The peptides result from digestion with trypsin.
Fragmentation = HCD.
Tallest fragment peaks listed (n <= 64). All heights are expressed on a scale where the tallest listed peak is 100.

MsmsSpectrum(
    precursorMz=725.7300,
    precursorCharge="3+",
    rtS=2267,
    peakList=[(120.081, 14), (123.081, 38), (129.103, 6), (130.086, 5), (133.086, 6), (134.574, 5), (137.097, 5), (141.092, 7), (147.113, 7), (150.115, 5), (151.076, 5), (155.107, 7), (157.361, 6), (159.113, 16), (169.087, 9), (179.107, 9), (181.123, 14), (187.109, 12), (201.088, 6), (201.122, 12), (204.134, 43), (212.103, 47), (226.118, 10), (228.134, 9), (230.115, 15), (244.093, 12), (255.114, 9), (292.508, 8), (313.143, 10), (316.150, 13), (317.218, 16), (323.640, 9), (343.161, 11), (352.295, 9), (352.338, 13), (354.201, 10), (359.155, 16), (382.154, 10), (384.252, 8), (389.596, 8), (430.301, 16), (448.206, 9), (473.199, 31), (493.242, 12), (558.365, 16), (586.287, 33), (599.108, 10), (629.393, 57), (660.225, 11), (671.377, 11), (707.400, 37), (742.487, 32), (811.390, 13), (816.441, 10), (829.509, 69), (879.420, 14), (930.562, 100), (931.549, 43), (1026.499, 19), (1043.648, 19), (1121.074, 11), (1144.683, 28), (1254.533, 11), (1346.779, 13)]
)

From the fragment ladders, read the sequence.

Precursor m/z 725.7300 at 3+ works out to 2174.168 Da neutral mass.

y ladder, starting at 19.018 for water plus a proton, read from the C-terminus:
y1 147.113: +128.095 = K
y2 204.134: +57.021 = G
y3 317.218: +113.084 = L/I
y4 430.301: +113.083 = L/I
y5 558.365: +128.064 = Q
y6 629.393: +71.028 = A
y7 742.487: +113.094 = L/I
y8 829.509: +87.022 = S
y9 930.562: +101.053 = T
y10 1043.648: +113.086 = L/I
y11 1144.683: +101.035 = T
y13 1346.779: +202.096 = a gap (could be A + M, or T + T, in either order)
From the final y ion to the whole peptide (MH+): 828.40 = a stretch of undetermined residues

Stepping through the b ions from the N-terminus, beginning from a proton (1.007):
b2 230.115: +229.108 = a gap (could be Q + T, in either order)
b3 359.155: +129.040 = E
b4 473.199: +114.044 = N
b5 586.287: +113.088 = L/I

b 586.287 plus y 1346.779 differs from the neutral mass plus two protons by 243.12 = a gap (could be D + K, or G + W, or R + S, in either order)

These steps get as far as <gap 229.108>ENL<gap 243.12><gap 202.096>TLTSLAQLLGK, leaving the gaps open. Read L as L or I.

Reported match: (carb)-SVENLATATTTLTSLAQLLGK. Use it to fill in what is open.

(carb)-SV accounts for the 229.108 gap (calc. 229.106).
ATA accounts for the 243.12 gap (calc. 243.122).
TT accounts for the 202.096 gap (calc. 202.095).
Peptide mass: 2174.179 Da (calculated).

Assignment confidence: 99%
Ions assigned: 147.113 (y1); 204.134 (y2); 317.218 (y3); 159.113 (y3(2+)); 430.301 (y4); 558.365 (y5); 629.393 (y6); 742.487 (y7); 829.509 (y8); 930.562 (y9); 1043.648 (y10); 1144.683 (y11); 1346.779 (y13); 230.115 (b2); 359.155 (b3); 473.199 (b4); 586.287 (b5); 129.103 (y1-H2O); 130.086 (y1-NH3); 187.109 (y2-NH3); 212.103 (b2-H2O); 811.390 (b8-H2O); 201.122 (internal SL); 228.134 (internal NL); 244.093 (internal EN); 343.161 (internal VEN)